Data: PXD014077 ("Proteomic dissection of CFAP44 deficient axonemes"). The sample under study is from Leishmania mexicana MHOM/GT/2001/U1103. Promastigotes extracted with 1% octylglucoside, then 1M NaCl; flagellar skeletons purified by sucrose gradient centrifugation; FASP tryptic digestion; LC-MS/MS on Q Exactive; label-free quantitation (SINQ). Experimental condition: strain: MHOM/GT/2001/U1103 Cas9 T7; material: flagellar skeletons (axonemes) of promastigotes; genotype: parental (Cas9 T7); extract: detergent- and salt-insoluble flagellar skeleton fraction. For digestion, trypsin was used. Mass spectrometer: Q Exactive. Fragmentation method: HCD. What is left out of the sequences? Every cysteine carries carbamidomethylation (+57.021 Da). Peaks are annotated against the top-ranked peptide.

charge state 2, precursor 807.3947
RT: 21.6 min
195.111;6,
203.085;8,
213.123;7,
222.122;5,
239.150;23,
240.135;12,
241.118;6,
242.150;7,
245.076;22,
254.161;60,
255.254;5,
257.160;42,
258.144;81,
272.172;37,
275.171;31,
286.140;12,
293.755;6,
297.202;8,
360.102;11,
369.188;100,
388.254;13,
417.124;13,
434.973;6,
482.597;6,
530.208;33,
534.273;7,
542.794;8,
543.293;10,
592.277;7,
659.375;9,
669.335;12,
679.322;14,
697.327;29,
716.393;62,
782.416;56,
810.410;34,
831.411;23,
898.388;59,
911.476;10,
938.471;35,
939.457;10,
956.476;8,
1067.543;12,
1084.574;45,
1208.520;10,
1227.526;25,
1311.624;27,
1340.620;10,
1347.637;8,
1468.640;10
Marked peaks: 275.171 is y2 +QK; 388.254 is y3 +L; 659.375 is y6 +PSS; 716.393 is y7 +G; 831.411 is y8 +N(deam); 1084.574 is y10 +PR; 542.794 is y10²⁺; 286.140 is b3 +IGD; 530.208 is b5 +ED; 898.388 is b8 +PRN(deam); 257.160 is y2-H2O; 1067.543 is y10-NH3; 534.273 is y10-NH3²⁺; 1311.624 is y12-NH3; 1208.520 is b12-H2O; 258.144 is a3; 360.102 is internal-DED; 369.188 is internal-DPR; 417.124 is internal-GDED; 543.293 is y10²⁺ 13C
Peptide matches:
1. IGDEDPRN(deam)GPSSLQK: 95%
PTMs: deamidation on N8; Chemical formula: C66H108N20O27; Intensity explained: 55%; Bonds covered: 7 of 14; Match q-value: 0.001; Protein match: Flagellar protofilament ribbon protein-like protein (LMXM_10_1190, E9ANC9); Residues: 149-163; Taxon: Leishmania mexicana; Residues the ladder does not order: I1-D3, E4-D5, P6-R7, P10-S12, Q14-K15